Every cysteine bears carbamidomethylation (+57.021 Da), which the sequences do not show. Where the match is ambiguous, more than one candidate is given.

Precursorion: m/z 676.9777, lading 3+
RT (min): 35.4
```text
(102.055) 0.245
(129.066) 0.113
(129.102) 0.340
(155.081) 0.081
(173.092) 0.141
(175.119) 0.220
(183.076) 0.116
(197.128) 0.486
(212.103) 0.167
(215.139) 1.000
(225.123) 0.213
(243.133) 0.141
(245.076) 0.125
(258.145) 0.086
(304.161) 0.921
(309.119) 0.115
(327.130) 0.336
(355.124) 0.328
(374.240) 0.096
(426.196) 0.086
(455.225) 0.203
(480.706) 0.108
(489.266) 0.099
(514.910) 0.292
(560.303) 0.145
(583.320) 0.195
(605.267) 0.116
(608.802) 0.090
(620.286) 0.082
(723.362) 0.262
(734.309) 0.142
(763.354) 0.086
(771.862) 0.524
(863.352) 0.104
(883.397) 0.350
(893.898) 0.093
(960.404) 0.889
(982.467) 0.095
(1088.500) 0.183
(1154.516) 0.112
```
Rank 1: EIEDPNDKKPEEWDER (very high, 99%)
Elemental formula: C86H129N23O34 | Mass error: +2.0 ppm | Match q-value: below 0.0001 | Measured neutral mass: 2027.911 Da | Stretches of unproven order: E1-I2, E3-D4, P5-D7, W13-D14
Interpreted peaks:
  175.12 y(1)
  304.16 y(2)
  605.27 y(4)
  734.31 y(5)
  863.35 y(6)
  960.40 y(7)
  480.71 y(7)^2+
  1088.50 y(8)
  608.80 y(9)^2+
  771.86 y(12)^2+
  893.90 y(14)^2+
  243.13 b(2)
  763.35 y(12)-NH3^2+
  225.12 b(2)-H2O
  102.06 a(1)
  215.14 a(2)
  212.10 internal PN
  245.08 internal ED
  327.13 internal DPN
  455.23 internal PNDK
  583.32 internal PNDKK

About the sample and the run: The sample was taken from Homo sapiens. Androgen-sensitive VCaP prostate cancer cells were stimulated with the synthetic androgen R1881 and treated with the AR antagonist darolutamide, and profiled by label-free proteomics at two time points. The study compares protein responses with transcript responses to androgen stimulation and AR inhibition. Experimental condition: strain: VCaP; material: prostate cancer cell line. Enzyme: trypsin. Measured on Q Exactive Plus (HCD).